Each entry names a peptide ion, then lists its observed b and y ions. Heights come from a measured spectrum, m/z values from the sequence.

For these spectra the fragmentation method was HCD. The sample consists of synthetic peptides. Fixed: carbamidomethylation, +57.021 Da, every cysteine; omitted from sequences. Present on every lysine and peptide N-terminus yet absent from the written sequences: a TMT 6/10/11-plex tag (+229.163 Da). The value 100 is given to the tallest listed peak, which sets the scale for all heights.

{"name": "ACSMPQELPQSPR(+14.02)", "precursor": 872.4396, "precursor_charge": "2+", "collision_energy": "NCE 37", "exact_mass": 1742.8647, "moz": [189.135, 286.187, 301.207, 373.219, 461.238, 501.278, 548.270, 598.331, 679.310, 711.415, 840.457, 904.422, 1033.464, 1065.569, 1146.548, 1196.609, 1283.641, 1443.672], "rel": [47, 25, 42, 7, 33, 17, 60, 45, 100, 33, 34, 23, 61, 59, 47, 10, 14, 13], "ion": ["y1", "y2", "b1", "y3", "b2", "y4", "b3", "y5", "b4", "y6", "y7", "b6", "b7", "y9", "b8", "y10", "y11", "y12"]}

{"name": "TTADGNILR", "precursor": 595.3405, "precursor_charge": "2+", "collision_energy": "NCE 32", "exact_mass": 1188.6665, "moz": [175.119, 288.203, 331.218, 401.287, 432.266, 503.303, 572.352, 618.330, 675.351, 687.378, 758.416, 789.394, 859.463, 902.478, 1015.562], "rel": [45, 4, 11, 2, 7, 9, 100, 77, 9, 6, 8, 70, 26, 39, 30], "ion": ["y1", "y2", "b1", "y3", "b2", "b3", "y5", "b4", "b5", "y6", "y7", "b6", "y8", "b7", "b8"]}

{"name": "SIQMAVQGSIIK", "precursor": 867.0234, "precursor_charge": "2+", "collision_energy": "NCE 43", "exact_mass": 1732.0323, "moz": [317.202, 376.276, 430.286, 487.316, 489.360, 558.345, 602.444, 689.385, 746.497, 760.422, 859.491, 874.556, 973.624, 987.549, 1131.603], "rel": [90, 85, 49, 4, 41, 100, 9, 58, 23, 76, 28, 14, 8, 12, 7], "ion": ["b1", "y1", "b2", "y7^2", "y2", "b3", "y3", "b4", "y5", "b5", "b6", "y6", "y7", "b7", "b9"]}

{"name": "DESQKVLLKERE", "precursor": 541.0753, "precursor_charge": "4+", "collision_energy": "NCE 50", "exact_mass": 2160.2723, "moz": [148.060, 304.162, 345.197, 433.204, 452.277, 474.240, 508.819, 523.798, 558.353, 561.272, 563.354, 573.332, 620.047, 629.874, 686.416, 689.330, 790.462, 903.546, 1016.630, 1115.699], "rel": [7, 59, 100, 15, 4, 74, 8, 87, 4, 44, 8, 35, 4, 14, 6, 36, 7, 10, 11, 7], "ion": ["y1", "y2", "b1", "y3", "y5^2", "b2", "y6^2", "b5^2", "y7^2", "b3", "y10^3", "b6^2", "b10^3", "b7^2", "b8^2", "b4", "y4", "y5", "y6", "y7"]}

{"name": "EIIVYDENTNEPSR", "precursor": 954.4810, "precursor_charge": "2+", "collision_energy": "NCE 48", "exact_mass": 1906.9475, "moz": [175.119, 262.151, 359.213, 472.297, 488.246, 585.381, 602.289, 684.449, 703.337, 817.380, 847.513, 946.422, 962.540], "rel": [20, 2, 100, 40, 2, 22, 2, 9, 1, 2, 1, 3, 3], "ion": ["y1", "y2", "b1", "b2", "y4", "b3", "y5", "b4", "y6", "y7", "b5", "y8", "b6"]}

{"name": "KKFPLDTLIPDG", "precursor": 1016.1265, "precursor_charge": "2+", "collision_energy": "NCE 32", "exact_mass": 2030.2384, "moz": [288.119, 401.203, 587.428, 708.963, 759.487, 816.029, 872.571, 944.686, 978.610, 1091.754, 1416.918, 1631.050, 1744.134], "rel": [22, 3, 3, 73, 53, 100, 62, 2, 4, 3, 2, 2, 2], "ion": ["y3", "y4", "b1", "b6^2", "b7^2", "b8^2", "b9^2", "b2", "b11^2", "b3", "b6", "b8", "b9"]}

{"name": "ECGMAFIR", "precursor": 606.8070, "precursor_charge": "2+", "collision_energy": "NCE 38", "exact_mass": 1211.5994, "moz": [175.119, 288.203, 359.213, 435.271, 506.309, 519.243, 576.265, 637.349, 694.370, 707.305, 778.343, 854.401, 925.411, 1038.495], "rel": [100, 6, 24, 5, 8, 8, 27, 3, 10, 52, 90, 27, 54, 13], "ion": ["y1", "y2", "b1", "y3", "y4", "b2", "b3", "y5", "y6", "b4", "b5", "y7", "b6", "b7"]}

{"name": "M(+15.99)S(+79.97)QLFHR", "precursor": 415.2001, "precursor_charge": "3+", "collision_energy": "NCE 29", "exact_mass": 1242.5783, "moz": [156.593, 175.119, 230.127, 286.669, 312.178, 377.206, 459.246, 572.330, 672.263, 785.347], "rel": [8, 24, 21, 7, 47, 31, 100, 21, 2, 2], "ion": ["y2^2", "y1", "y3^2", "y4^2", "y2", "b1", "y3", "y4", "b3", "b4"]}

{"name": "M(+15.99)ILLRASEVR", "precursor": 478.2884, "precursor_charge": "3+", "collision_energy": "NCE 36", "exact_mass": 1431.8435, "moz": [175.119, 274.187, 359.204, 377.206, 403.230, 415.746, 436.783, 490.262, 515.818, 528.830, 561.299, 580.339, 603.374, 629.873, 716.458], "rel": [40, 100, 2, 5, 3, 3, 2, 16, 2, 12, 30, 15, 6, 2, 1], "ion": ["y1", "y2", "y6^2", "b1", "y3", "y7^2", "b5^2", "y4", "b7^2", "y9^2", "y5", "b8^2", "b3", "b9^2", "b4"]}

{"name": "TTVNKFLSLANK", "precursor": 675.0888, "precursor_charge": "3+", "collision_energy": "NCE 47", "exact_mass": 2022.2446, "moz": [331.218, 376.276, 432.266, 490.319, 501.821, 531.334, 561.356, 575.355, 631.897, 645.377, 674.440, 675.413, 731.955, 761.472, 767.474, 796.500, 874.556, 1021.624, 1149.703], "rel": [56, 61, 66, 49, 36, 34, 100, 41, 21, 38, 28, 27, 6, 46, 5, 6, 19, 14, 8], "ion": ["b1", "y1", "b2", "y2", "b5^2", "b3", "y3", "b6^2", "b7^2", "b4", "y4", "b8^2", "b9^2", "y5", "b10^2", "y10^2", "y6", "y7", "b6"]}

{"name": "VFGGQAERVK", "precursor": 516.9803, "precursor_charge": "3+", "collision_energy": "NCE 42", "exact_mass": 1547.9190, "moz": [238.176, 316.226, 329.239, 376.276, 380.748, 416.266, 475.344, 476.307, 480.295, 508.806, 533.328, 537.317, 537.798, 587.333, 590.350, 610.851, 631.445, 718.409, 760.488, 789.446, 831.525, 918.488, 1016.605, 1073.626, 1220.695], "rel": [1, 36, 72, 100, 4, 5, 60, 21, 2, 4, 26, 15, 21, 2, 35, 55, 3, 28, 1, 10, 2, 9, 2, 7, 9], "ion": ["y2^2", "y3^2", "b1", "y1", "y4^2", "y5^2", "y2", "b2", "y6^2", "y7^2", "b3", "y8^2", "b8^2", "b9^2", "b4", "y9^2", "y3", "b5", "y4", "b6", "y5", "b7", "y7", "y8", "y9"]}

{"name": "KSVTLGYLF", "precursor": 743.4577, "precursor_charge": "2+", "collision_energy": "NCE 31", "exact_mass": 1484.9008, "moz": [166.086, 279.170, 437.792, 494.334, 522.845, 587.428, 604.376, 660.918, 674.460, 773.529, 874.576, 987.660, 1044.682, 1207.745], "rel": [2, 6, 10, 13, 59, 2, 100, 56, 2, 3, 5, 4, 10, 9], "ion": ["y1", "y2", "b4^2", "b5^2", "b6^2", "b1", "b7^2", "b8^2", "b2", "b3", "b4", "b5", "b6", "b7"]}

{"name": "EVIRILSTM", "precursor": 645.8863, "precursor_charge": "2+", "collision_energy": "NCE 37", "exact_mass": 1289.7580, "moz": [150.058, 251.106, 359.213, 364.237, 458.281, 477.321, 520.837, 571.365, 833.491, 932.560], "rel": [40, 60, 80, 80, 100, 20, 40, 100, 40, 60], "ion": ["y1", "y2", "b1", "b4^2", "b2", "b6^2", "b7^2", "b3", "y7", "y8"]}

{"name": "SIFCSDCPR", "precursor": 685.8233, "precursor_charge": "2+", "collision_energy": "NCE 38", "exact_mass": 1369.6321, "moz": [175.119, 272.172, 317.202, 430.286, 432.202, 547.229, 577.355, 634.261, 737.385, 794.292, 824.417, 939.444, 941.360, 1054.444, 1099.475], "rel": [25, 26, 50, 38, 100, 4, 27, 8, 13, 8, 6, 40, 12, 7, 5], "ion": ["y1", "y2", "b1", "b2", "y3", "y4", "b3", "y5", "b4", "y6", "b5", "b6", "y7", "y8", "b7"]}